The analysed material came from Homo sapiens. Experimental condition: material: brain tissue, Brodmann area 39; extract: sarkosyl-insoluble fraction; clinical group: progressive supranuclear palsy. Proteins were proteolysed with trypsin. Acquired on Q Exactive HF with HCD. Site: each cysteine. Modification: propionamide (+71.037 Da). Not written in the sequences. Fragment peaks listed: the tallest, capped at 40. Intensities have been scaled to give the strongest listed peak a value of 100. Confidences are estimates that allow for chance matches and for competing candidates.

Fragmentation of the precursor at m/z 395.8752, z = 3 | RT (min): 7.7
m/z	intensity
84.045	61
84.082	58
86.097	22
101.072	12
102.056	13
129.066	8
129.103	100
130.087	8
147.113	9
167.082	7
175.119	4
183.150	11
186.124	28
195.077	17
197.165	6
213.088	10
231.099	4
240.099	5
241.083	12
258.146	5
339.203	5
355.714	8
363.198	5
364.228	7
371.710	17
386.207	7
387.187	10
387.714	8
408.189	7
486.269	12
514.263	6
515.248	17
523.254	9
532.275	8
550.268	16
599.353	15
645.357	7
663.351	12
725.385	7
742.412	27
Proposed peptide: EEGKPLQQEK (90%)
Mods: none
Molecular formula: C50H84N14O19
Monoisotopic mass: 1184.6037 Da
Share of listed intensity explained: 70%
Taxon: Homo sapiens
Fragment matches: 147.113 is y1 | 532.275 is y4 | 645.357 is y5 | 742.412 is y6 | 371.710 is y6²⁺ | 129.103 is y1-H2O | 130.087 is y1-NH3 | 258.146 is y2-H2O | 386.207 is y3-H2O | 387.187 is y3-NH3 | 514.263 is y4-H2O | 515.248 is y4-NH3 | 725.385 is y6-NH3 | 363.198 is y6-NH3²⁺ | 241.083 is b2-H2O | 523.254 is b5-H2O | 102.056 is a1 | 231.099 is a2 | 339.203 is PLQ internal | 84.045 is immonium E-H2O | 84.082 is immonium K-NH3 | 86.097 is immonium L/I | 101.072 is immonium Q